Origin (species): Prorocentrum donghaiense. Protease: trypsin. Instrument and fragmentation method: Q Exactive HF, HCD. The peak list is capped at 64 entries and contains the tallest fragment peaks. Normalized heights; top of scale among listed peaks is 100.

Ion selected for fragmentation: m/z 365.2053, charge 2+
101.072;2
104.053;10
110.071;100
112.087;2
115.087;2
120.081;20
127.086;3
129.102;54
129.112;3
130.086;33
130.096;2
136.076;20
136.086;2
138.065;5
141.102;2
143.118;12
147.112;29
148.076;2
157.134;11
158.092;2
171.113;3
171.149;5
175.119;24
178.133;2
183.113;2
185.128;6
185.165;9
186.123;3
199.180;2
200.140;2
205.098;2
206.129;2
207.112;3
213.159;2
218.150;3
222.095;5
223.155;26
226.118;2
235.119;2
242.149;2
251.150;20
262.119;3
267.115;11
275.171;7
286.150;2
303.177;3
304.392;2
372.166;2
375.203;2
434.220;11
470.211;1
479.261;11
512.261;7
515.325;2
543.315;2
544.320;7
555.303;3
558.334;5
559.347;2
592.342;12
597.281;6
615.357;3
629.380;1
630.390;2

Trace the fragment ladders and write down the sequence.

Neutral precursor mass: 728.396 Da, from m/z 365.2053 at charge 2+.

y ions, from the C-terminus, starting at water plus a proton (19.018):
y1 147.112: +128.094 = K
y2 218.150: +71.038 = A
y3 275.171: +57.021 = G
y5 479.261: +204.090 = maybe F + G; order not shown
y6 592.342: +113.081 = L/I
From the final y ion to the full peptide (MH+): 137.06 = H

b series, read from the N-terminus, beginning at a proton (1.007):
b2 251.150: +250.143 = maybe H + L/I; order not shown
b 512.261: +261.111 = maybe F + N; order not shown
The last b ion falls 199.13 short of MH+ minus water, which corresponds to maybe A + K; order not shown

Together the steps give HL[204.090]GAK, with each open stretch written as its mass. L is written for L/I.

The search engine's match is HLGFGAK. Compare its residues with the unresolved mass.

204.090 = GF (calculated 204.090)
The peptide's calculated mass is 728.397 Da.

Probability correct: 0.95
Identified fragments:
147.112 y1
218.150 y2
275.171 y3
479.261 y5
592.342 y6
251.150 b2
512.261 b5
129.102 y1-H2O
130.086 y1-NH3
200.140 y2-H2O
223.155 a2
143.118 internal LG-CO
171.113 internal LG
205.098 internal GF
262.119 internal GFG
375.203 internal LGFG
110.071 Imm-H
120.081 Imm-F